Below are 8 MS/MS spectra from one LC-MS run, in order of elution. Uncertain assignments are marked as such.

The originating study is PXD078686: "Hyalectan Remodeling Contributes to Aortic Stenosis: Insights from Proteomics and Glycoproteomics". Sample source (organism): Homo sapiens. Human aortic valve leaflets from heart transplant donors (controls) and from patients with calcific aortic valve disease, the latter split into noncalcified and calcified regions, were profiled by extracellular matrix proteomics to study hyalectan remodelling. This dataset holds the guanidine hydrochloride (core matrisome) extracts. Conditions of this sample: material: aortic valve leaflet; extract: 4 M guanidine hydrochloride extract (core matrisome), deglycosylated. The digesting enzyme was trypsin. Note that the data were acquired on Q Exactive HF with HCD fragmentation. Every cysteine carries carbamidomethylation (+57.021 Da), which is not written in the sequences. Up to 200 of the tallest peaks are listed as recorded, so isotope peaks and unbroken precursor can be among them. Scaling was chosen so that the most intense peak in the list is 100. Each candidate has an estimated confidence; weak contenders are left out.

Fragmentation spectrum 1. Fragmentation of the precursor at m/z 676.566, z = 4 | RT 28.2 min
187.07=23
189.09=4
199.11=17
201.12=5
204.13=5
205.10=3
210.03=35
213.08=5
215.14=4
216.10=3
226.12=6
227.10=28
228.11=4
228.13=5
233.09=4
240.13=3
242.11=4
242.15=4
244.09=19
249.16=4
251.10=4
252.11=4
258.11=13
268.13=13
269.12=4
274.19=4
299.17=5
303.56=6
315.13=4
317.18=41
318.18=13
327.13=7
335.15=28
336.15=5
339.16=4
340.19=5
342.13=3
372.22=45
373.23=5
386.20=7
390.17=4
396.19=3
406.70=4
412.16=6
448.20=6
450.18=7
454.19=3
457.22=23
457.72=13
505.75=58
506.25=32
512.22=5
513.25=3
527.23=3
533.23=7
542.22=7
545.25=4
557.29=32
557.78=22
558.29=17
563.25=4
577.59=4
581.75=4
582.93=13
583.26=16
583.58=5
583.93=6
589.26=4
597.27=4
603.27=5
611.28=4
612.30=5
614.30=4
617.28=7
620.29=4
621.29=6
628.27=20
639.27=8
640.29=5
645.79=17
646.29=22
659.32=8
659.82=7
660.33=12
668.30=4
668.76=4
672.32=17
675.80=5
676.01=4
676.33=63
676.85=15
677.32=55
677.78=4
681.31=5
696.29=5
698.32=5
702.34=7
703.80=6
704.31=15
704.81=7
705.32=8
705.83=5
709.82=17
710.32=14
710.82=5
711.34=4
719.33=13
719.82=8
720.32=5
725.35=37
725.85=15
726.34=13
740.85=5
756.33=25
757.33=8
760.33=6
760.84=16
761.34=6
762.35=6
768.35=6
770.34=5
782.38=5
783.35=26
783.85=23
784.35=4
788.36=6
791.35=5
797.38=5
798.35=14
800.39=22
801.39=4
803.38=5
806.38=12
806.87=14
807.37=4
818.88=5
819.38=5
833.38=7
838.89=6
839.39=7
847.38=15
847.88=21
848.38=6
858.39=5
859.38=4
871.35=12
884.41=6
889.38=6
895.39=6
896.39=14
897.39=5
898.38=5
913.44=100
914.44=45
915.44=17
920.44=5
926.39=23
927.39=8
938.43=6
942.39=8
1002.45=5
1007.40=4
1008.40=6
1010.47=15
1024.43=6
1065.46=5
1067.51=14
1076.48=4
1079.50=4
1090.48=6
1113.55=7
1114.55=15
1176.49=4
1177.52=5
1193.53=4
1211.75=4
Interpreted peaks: y10 = 913.44, y11²⁺ = 505.75, y4 = 372.22, y10 isotope = 914.44, y8-H2O = 725.35, y11²⁺ isotope = 506.25, y6 = 557.29, b17²⁺ = 783.35, b8 = 756.33, b10 = 926.39, y10²⁺ = 457.22, b14²⁺ isotope = 646.29, y9 = 800.39, b19²⁺ isotope = 847.88, internal P[Oxidation]GDRGE = 628.27, internal GAD = 244.09, y6 isotope = 558.29, b16²⁺ = 709.82, y7 = 672.32, b14²⁺ = 645.79, b19²⁺ = 847.38, y11 = 1010.47, b16²⁺ isotope = 710.32, y12 = 1067.51, y10²⁺ isotope = 457.72, internal P[Oxidation]GP = 268.13, b8 isotope = 757.33, b10 isotope = 927.39, internal P[Oxidation]GADGQ = 542.22, b19²⁺ 2nd isotope = 848.38, internal GPA = 226.12, b11²⁺ = 512.22, y2-NH3 = 201.12, y4 isotope = 373.23, b15²⁺ = 681.31, b24-NH3²⁺ = 1065.46, b16²⁺ 2nd isotope = 710.82, b18²⁺ = 818.88, y9-H2O = 782.38, b18²⁺ isotope = 819.38, b3 = 242.11, b13-NH3 = 1176.49, internal P[Oxidation]GPA = 339.16, y9 isotope = 801.39, b13 = 1193.53, b13²⁺ = 597.27, internal P[Oxidation]GPAG = 396.19, internal PP[Oxidation]GAD = 454.19
Proposed sequence: GAP[Oxidation]GDRGEP[Oxidation]GPP[Oxidation]GPAGFAGPP[Oxidation]GADGQPGAK (prob. 30%) / GAP[Oxidation]GDRGEP[Oxidation]GPPGP[Oxidation]AGFAGPP[Oxidation]GADGQPGAK (prob. 10%)
These differ only in where the modification sits.

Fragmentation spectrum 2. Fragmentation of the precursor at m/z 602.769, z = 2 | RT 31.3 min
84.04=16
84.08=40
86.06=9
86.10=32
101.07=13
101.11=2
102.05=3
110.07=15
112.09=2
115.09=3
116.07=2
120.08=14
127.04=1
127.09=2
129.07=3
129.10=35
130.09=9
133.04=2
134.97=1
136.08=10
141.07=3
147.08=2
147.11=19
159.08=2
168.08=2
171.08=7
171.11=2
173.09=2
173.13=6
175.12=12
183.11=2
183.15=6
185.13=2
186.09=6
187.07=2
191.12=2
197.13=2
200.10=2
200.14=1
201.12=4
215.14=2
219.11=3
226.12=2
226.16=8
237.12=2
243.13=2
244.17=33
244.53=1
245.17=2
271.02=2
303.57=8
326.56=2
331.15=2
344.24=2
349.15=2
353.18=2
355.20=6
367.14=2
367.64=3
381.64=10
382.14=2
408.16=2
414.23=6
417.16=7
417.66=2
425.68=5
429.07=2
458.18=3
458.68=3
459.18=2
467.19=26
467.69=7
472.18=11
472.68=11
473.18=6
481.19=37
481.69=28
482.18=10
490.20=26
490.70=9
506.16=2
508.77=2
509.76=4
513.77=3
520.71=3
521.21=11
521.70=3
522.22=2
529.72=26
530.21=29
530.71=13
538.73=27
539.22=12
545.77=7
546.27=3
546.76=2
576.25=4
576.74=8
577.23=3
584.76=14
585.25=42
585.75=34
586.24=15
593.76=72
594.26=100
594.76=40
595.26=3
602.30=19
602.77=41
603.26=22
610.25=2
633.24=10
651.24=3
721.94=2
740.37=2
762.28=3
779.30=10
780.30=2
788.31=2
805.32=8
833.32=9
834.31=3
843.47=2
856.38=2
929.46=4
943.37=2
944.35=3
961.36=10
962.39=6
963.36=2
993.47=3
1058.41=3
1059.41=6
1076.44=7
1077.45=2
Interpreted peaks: prec-NH3²⁺ = 594.26, prec-H2O²⁺ = 593.76, prec²⁺ = 602.77, imm K-NH3 = 84.08, prec-NH3²⁺ isotope = 594.76, y1-H2O = 129.10, y2 = 244.17, prec²⁺ isotope = 603.26, y1 = 147.11, imm Q-NH3 = 84.04, imm F = 120.08, a1 = 101.07, b8 = 961.36, imm Y = 136.08, y1-NH3 = 130.09, b7 = 833.32, y2-H2O = 226.16, a7 = 805.32, y3-NH3 = 355.20, b2 = 186.09, b6 = 762.28, prec-NH3²⁺ 2nd isotope = 595.26, b9 = 1058.41, b8-NH3 = 944.35, b8-H2O = 943.37, y5 = 610.25, b3 = 349.15, y7 = 856.38, y2 isotope = 245.17, b2-H2O = 168.08, imm K = 101.11
Proposed sequence: QGYFVEAQPK, carrying a calcium ion in place of two protons (+37.947 Da) at an undetermined site (prob. 75%)

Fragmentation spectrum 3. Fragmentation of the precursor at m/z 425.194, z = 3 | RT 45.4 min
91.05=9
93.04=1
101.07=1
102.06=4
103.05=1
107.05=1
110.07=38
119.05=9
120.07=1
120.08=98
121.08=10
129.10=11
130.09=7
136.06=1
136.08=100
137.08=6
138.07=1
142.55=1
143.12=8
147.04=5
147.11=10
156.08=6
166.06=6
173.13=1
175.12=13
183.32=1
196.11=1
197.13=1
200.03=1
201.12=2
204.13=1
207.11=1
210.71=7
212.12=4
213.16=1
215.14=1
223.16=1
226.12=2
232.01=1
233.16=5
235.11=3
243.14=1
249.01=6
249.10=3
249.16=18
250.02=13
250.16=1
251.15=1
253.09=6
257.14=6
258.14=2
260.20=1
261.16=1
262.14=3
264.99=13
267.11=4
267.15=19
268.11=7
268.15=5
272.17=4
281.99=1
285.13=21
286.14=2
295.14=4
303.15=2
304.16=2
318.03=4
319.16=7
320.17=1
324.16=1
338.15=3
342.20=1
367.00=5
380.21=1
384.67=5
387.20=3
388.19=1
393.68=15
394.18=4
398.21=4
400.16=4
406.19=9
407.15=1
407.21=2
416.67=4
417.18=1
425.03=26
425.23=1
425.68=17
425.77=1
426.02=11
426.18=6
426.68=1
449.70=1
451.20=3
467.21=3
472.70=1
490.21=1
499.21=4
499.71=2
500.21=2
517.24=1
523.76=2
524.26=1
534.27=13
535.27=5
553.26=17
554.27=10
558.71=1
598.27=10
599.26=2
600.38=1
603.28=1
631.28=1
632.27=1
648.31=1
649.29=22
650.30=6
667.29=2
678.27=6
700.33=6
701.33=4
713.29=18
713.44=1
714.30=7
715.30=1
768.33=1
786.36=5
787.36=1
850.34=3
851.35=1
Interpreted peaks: imm Y = 136.08, imm F = 120.08, imm H = 110.07, y5-CH4SO = 649.29, internal FH = 285.13, y5 = 713.29, a2 = 249.16, y1 = 175.12, y4-CH4SO = 534.27, imm F isotope = 121.08, y4 = 598.27, y5 isotope = 714.30, internal FH-CO = 257.14, internal HN[Deamidated] = 253.09, imm Y isotope = 137.08, y5-CH4SO isotope = 650.30, y6-CH4SO = 786.36, y4-CH4SO isotope = 535.27, internal IF-CO = 233.16, internal FHN[Deamidated] = 400.16, imm E = 102.06, y7²⁺ = 499.21, y6-H2O²⁺ = 416.67, y7-CH4SO²⁺ = 467.21, y3-CH4SO = 387.20, y3 = 451.20, y6 = 850.34, y4 isotope = 599.26, y2 = 304.16, y7²⁺ 2nd isotope = 500.21, internal FH-CO isotope = 258.14, y7²⁺ isotope = 499.71, internal IF = 261.16, y6-CH4SO isotope = 787.36, y7-H2O²⁺ = 490.21, y5 2nd isotope = 715.30, a2 isotope = 250.16
Proposed sequence: YIFHN[Deamidated]FM[Oxidation]ER (prob. 90%)

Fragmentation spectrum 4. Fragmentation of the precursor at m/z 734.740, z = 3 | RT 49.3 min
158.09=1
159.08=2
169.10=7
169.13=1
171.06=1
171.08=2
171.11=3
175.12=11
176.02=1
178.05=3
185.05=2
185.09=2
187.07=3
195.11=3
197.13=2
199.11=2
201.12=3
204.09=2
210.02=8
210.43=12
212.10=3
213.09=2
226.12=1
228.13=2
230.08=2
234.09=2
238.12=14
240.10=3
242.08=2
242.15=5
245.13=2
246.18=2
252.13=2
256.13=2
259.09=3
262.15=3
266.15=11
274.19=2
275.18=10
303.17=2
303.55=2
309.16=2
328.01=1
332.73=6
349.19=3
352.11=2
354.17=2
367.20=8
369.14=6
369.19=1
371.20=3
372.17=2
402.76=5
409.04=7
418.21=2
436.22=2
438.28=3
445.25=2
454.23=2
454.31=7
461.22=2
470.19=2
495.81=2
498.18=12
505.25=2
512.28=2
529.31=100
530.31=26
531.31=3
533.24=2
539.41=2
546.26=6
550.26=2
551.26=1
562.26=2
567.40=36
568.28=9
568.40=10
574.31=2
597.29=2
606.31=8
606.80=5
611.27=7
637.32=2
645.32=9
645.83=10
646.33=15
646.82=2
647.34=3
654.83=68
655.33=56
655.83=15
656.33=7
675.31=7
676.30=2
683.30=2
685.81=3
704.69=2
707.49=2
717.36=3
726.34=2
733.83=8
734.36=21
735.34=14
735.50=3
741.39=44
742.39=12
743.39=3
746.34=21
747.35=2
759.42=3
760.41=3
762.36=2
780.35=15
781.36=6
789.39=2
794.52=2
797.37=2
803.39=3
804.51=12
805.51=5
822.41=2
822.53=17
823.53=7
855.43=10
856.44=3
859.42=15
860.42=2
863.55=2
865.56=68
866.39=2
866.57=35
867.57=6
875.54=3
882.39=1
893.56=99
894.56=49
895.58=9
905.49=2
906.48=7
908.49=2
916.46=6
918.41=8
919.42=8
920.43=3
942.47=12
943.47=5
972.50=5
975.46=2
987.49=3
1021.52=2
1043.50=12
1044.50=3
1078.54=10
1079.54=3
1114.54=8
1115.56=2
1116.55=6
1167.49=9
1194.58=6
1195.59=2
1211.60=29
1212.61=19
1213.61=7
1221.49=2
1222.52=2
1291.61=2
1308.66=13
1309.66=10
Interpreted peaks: y5 = 529.31, b9 = 893.56, y13²⁺ = 654.83, a9 = 865.56, y13²⁺ isotope = 655.33, b9 isotope = 894.56, y7 = 741.39, b5 = 567.40, a9 isotope = 866.57, y12 = 1211.60, y5 isotope = 530.31, y12 isotope = 1212.61, b8 = 822.53, y13-NH3²⁺ = 646.33, y13²⁺ 2nd isotope = 655.83, internal PAS-H2O = 238.12, y13 = 1308.66, y9 = 942.47, b8-H2O = 804.51, y7 isotope = 742.39, y10 = 1043.50, internal APP = 266.15, y1 = 175.12, y13 isotope = 1309.66, b5 isotope = 568.40, y8 = 855.43, y13-H2O²⁺ = 645.83, y12²⁺ = 606.31, y11 = 1114.54, internal PPAT = 367.20, b8 isotope = 823.53, b4 = 454.31, y13²⁺ 3rd isotope = 656.33, y12 2nd isotope = 1213.61, internal PA = 169.10, y12-NH3 = 1194.58, a9 2nd isotope = 867.57, b6²⁺ = 332.73, b8-H2O isotope = 805.51, b8-H2O²⁺ = 402.76, y9 isotope = 943.47, y7²⁺ = 371.20, b9-H2O = 875.54, internal AV = 171.11, internal PP = 195.11, y2 = 262.15, y5 2nd isotope = 531.31, y10 isotope = 1044.50, internal NP = 212.10, b9-H2O²⁺ = 438.28, y7 2nd isotope = 743.39, internal PPATS = 454.23, a5 = 539.41, internal PAS = 256.13, b10²⁺ = 495.81, internal PD-CO = 185.09, internal PD = 213.09, y12-NH3 isotope = 1195.59, y5-NH3 = 512.28, y12-H2O²⁺ = 597.29, y13-NH3 = 1291.61, a8 = 794.52, internal AS = 159.08, y2-NH3 = 245.13, y1-NH3 = 158.09
Proposed sequence: RLAILPASAPPATSNPDPAVSR via the M+1 peak (prob. 99%)

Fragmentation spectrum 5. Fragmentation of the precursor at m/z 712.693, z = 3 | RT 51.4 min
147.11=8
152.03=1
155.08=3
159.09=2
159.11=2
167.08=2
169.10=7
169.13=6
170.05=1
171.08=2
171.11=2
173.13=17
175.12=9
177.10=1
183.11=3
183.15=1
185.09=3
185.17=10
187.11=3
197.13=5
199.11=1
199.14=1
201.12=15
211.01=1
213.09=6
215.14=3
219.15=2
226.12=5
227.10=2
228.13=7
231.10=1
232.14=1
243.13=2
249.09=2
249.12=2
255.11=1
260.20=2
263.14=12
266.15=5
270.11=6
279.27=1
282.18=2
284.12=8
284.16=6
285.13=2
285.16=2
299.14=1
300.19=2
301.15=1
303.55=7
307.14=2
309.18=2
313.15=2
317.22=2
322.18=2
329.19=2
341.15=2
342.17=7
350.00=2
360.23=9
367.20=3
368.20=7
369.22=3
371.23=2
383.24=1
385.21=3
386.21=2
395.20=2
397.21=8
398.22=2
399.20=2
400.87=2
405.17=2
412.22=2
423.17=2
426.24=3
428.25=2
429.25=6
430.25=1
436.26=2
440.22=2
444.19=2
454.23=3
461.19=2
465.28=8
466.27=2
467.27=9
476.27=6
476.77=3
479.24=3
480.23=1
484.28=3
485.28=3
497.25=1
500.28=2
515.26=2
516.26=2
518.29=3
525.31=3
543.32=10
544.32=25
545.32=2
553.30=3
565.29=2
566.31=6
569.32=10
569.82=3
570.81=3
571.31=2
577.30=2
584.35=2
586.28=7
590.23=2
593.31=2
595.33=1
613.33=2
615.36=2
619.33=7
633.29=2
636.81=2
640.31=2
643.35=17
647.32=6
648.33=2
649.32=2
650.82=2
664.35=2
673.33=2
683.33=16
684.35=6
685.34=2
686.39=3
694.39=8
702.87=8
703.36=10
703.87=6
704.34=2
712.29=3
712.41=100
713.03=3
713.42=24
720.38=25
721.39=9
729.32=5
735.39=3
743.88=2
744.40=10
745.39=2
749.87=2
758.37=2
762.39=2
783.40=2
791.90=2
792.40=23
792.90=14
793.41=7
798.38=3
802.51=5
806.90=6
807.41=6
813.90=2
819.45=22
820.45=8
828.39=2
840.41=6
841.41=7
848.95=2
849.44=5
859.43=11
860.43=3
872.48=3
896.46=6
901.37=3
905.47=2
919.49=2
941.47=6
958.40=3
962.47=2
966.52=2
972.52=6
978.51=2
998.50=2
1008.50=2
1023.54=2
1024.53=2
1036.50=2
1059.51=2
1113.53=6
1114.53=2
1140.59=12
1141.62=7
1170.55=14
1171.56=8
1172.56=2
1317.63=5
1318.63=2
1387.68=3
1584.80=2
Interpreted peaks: y15²⁺ = 792.40, y6 = 643.35, y15²⁺ isotope = 792.90, y11 = 1140.59, y8 = 859.43, y7 = 744.40, y3 = 360.23, y1 = 147.11, y8-H2O = 841.41, y9 = 972.52, y11²⁺ = 570.81, y8 isotope = 860.43, a6 = 525.31, b6 = 553.30, y13 = 1387.68, y12²⁺ = 650.82, y14²⁺ = 743.88, y6²⁺ = 322.18, y15-H2O²⁺ = 783.40, a5 = 412.22, y16²⁺ = 848.95, y11²⁺ isotope = 571.31, b5 = 440.22
Proposed sequence: VGPDALPVSCPALN[Deamidated]TPADGRK (prob. 90%)

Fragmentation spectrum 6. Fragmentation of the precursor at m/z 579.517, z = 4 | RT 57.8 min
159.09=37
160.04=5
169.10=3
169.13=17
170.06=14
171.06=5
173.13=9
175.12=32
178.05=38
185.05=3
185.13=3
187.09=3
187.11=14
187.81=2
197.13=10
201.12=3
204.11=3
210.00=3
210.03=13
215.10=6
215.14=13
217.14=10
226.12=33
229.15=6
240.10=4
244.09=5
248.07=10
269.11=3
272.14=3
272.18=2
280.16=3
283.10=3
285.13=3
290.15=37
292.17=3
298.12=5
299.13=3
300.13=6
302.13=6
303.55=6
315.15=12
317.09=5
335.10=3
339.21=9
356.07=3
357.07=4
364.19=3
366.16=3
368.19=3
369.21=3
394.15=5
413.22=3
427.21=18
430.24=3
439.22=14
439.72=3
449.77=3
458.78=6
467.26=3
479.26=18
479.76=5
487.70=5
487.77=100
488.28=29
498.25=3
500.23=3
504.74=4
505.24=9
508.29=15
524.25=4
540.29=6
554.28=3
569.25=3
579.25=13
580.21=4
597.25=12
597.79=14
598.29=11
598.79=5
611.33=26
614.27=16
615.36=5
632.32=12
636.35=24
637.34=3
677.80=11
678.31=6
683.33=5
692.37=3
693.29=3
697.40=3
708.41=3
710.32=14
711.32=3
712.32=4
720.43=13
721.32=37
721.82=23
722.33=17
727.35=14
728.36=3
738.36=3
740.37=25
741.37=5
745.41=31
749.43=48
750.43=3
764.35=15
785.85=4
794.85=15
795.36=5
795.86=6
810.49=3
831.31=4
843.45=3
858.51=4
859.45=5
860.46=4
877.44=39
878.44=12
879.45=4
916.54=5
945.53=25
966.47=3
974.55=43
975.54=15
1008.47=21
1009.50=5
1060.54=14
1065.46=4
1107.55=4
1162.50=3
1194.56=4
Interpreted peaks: y7 = 877.44, y2 = 290.15, y12²⁺ = 721.32, imm W = 159.09, y1 = 175.12, y5 = 611.33, y6 = 740.37, y12²⁺ isotope = 721.82, y8 = 1008.47, y3 = 427.21, y12²⁺ 2nd isotope = 722.33, b5 = 614.27, y13²⁺ = 794.85, y10²⁺ = 597.79, y7²⁺ = 439.22, b6 = 727.35, y18³⁺ = 710.32, b2 = 315.15, b5-NH3 = 597.25, y7 isotope = 878.44, y11²⁺ = 677.80, y10²⁺ isotope = 598.29, y13²⁺ 2nd isotope = 795.86, y4 = 540.29, y11²⁺ isotope = 678.31, internal QGN = 300.13, y10²⁺ 2nd isotope = 598.79, b2-NH3 = 298.12, y13²⁺ isotope = 795.36, internal SCS-H2O = 317.09, y10 = 1194.56, y9 = 1107.55, y12-H2O²⁺ = 712.32, y8²⁺ = 504.74, y13-H2O²⁺ = 785.85, y7 2nd isotope = 879.45, y7²⁺ isotope = 439.72, b4 = 500.23, y2-H2O = 272.14, internal SCS = 335.10, y9²⁺ = 554.28
Proposed sequence: WQQGNIFSCSVMHEALHN[Deamidated]R (prob. 99%)

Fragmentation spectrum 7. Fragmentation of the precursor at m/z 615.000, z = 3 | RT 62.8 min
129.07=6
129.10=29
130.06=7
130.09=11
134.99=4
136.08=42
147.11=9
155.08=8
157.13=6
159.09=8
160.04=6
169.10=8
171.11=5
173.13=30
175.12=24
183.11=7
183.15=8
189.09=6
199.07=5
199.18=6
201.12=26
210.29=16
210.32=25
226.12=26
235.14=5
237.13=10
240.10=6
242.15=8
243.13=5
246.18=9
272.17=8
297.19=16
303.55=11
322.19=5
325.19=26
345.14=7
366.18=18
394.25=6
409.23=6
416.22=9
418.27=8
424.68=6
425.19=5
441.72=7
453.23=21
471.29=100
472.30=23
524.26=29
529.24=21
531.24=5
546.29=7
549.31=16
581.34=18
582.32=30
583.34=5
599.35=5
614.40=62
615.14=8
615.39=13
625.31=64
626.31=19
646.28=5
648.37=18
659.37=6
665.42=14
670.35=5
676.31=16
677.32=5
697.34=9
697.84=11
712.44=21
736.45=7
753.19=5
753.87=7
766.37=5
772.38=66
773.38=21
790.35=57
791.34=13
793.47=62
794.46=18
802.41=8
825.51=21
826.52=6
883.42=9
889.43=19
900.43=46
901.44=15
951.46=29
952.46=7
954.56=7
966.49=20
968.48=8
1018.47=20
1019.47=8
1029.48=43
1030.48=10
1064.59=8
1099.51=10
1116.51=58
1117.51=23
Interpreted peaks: y5 = 471.29, b6 = 790.35, imm Y = 136.08, y6-NH3 = 582.32, y1-H2O = 129.10, internal PGAV = 325.19, internal PGA = 226.12, y5 isotope = 472.30, y7 = 712.44, y8 = 825.51, b4 = 529.24, b8 = 1018.47, b7 = 889.43, b3 = 366.18, b5 = 676.31, y1-NH3 = 130.09, b2 = 237.13, y1 = 147.11, y2 = 246.18, b8 isotope = 1019.47, y9 = 954.56, y8 isotope = 826.52, b5 isotope = 677.32, y6 = 599.35
Proposed sequence: VHQ[Deamidated]YFNVELIQPGAVK (prob. 90%)

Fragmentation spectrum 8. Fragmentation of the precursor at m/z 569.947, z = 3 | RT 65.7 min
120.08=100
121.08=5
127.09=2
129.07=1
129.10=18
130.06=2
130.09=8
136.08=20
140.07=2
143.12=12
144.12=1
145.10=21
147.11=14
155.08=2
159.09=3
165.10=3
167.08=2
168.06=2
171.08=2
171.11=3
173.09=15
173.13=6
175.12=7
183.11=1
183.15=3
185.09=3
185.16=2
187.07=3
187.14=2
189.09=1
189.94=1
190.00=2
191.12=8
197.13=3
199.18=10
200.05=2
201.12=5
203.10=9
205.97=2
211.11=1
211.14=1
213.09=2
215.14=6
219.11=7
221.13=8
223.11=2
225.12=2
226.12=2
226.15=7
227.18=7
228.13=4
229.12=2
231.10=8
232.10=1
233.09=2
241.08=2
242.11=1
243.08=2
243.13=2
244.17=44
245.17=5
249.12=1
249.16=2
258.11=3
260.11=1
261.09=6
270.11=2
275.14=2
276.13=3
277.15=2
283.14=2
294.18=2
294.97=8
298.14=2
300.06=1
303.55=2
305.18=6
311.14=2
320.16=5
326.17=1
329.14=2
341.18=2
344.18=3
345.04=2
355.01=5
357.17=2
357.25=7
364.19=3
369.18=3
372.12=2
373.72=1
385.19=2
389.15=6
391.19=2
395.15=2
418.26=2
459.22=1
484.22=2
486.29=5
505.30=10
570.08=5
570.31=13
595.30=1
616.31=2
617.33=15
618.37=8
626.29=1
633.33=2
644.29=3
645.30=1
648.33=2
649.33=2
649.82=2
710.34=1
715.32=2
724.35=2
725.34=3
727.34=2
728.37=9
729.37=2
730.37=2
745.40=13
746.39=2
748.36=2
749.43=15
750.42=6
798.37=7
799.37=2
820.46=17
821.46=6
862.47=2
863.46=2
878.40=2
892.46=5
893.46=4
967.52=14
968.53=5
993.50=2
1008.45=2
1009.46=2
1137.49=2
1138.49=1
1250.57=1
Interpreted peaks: imm F = 120.08, y2 = 244.17, y1-H2O = 129.10, y5 = 617.33, y1 = 147.11, y6 = 745.40, y6-NH3 = 728.37, y1-NH3 = 130.09, y3 = 357.25, b8-H2O = 798.37, y2-H2O = 226.15, internal QME = 389.15, y4 = 486.29, imm F isotope = 121.08, y2 isotope = 245.17, internal ATF = 320.16, y7 = 892.46, y7 isotope = 893.46, b6 = 644.29, y6-H2O²⁺ = 364.19, b4-H2O = 369.18, b2 = 187.07, y6-NH3 isotope = 729.37, internal QEA = 329.14, y8 = 993.50, b8-H2O isotope = 799.37, y6-NH3 2nd isotope = 730.37, internal QEA-H2O = 311.14, b7 = 715.32, b3-H2O = 270.11, b6 isotope = 645.30, b6-H2O = 626.29
Proposed sequence: AN[Deamidated]TVQEATFQMELPK (prob. 98%)